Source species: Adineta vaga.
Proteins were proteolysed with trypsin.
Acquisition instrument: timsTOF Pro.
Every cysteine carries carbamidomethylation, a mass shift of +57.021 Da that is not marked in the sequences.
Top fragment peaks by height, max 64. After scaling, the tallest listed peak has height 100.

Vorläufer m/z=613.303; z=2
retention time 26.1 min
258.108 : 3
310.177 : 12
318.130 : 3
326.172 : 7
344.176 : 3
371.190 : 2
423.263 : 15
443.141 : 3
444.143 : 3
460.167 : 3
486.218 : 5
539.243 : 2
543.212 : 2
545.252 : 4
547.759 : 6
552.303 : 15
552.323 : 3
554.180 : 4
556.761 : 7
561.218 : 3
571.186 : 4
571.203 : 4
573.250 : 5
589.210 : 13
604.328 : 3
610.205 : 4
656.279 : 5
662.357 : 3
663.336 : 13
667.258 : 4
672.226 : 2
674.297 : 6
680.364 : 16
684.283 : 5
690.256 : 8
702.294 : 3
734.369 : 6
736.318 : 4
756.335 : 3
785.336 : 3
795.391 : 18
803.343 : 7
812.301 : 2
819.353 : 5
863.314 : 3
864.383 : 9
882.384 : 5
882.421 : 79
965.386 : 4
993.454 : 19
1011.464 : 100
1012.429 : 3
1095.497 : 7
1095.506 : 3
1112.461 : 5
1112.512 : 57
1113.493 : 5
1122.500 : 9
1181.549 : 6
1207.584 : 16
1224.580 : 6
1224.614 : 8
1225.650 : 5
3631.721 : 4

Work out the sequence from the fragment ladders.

The precursor ion (m/z 613.303, charge 2+) has a neutral mass of 1224.591 Da.

For the y series, read from the C-terminus and start from water plus a proton (19.018):
y2 310.177: +291.159 = maybe K + Y; order not shown
y3 423.263: +113.086 = L/I
y4 552.303: +129.040 = E
y5 680.364: +128.061 = Q
y6 795.391: +115.027 = D
y7 882.421: +87.030 = S
y8 1011.464: +129.043 = E
y9 1112.512: +101.048 = T
Subtract the last y ion from the whole peptide (MH+): 113.09 = L/I

Stepping through the b ions from the N-terminus, beginning from a proton (1.007):
b? 674.297: +673.290 = an unresolved gap
b? 803.343: +129.046 = E
MH+ less water exceeds the last b ion by 404.25, corresponding to an unresolved gap

Combined: LTESDQEL{291.159}. These steps give only the mass of each gap. Any L could be I.

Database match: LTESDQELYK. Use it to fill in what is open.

YK weighs 291.158, for the gap of 291.159.
Total: 1224.587 Da calculated, 1224.591 Da from the precursor.

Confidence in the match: 99%
Ions assigned:
1011.464,y8
882.421,y7
1112.512,y9
993.454,y8-H2O
795.391,y6
680.364,y5
423.263,y3
552.303,y4
663.336,y5-NH3
310.177,y2
803.343,b7
556.761,y9^2
326.172,b3-H2O
674.297,b6
547.759,y9-H2O^2
486.218,int DQEL
785.336,b7-H2O
662.357,y5-H2O
258.108,int QE
318.130,int TES
460.167,int ESDQ
371.190,int QEL